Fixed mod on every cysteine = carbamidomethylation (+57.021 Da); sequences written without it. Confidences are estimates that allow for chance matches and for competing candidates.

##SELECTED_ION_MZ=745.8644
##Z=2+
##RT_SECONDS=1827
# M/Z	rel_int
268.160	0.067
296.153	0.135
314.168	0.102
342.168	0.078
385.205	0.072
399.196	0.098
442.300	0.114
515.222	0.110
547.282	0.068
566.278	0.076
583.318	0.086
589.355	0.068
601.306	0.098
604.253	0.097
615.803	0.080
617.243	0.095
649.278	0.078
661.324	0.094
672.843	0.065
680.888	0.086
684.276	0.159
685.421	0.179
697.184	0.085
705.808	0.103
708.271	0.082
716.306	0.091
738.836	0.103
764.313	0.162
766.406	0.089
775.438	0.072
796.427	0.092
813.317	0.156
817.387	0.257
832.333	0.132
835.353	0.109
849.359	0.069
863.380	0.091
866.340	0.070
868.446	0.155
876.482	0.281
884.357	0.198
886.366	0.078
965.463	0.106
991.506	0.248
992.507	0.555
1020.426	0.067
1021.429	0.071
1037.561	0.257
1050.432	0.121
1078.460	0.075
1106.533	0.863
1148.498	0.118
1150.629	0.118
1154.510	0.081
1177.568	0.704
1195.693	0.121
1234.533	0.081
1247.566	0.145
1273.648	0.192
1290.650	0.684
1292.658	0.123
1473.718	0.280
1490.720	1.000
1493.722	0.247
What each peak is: 296.153 is b3-H2O; 314.168 is b3; 385.205 is b4; 442.300 is y4; 672.843 is y13-NH3^2; 716.306 is b7; 775.438 is y7; 813.317 is b8-H2O; 876.482 is y8; 884.357 is b9-H2O; 991.506 is y9; 1106.533 is y10; 1148.498 is b11; 1177.568 is y11; 1247.566 is b12; 1290.650 is y12; 1490.720 is parent
Proposed peptide: EALADDTDAFVVPK
Posterior probability: 0.99
Formula: C66H103N15O24; Calculated mass: 1489.7300 Da; Intensity explained: 47%; Cleavages seen: 9 of 13; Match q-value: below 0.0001; Measured neutral mass: 1489.714 Da; Order not fixed by the main ion series: E1-A2, D8-F10, P13-K14

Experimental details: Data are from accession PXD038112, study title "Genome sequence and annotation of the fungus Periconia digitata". Organism(s): Periconia digitata. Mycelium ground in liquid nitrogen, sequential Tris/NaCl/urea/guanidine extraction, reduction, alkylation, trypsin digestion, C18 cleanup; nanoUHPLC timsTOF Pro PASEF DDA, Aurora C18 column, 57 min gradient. Recorded for this sample: strain: Y3 (CNCM I-4278); material: mycelium. The proteins were cleaved with trypsin. Instrument for these spectra: timsTOF Pro.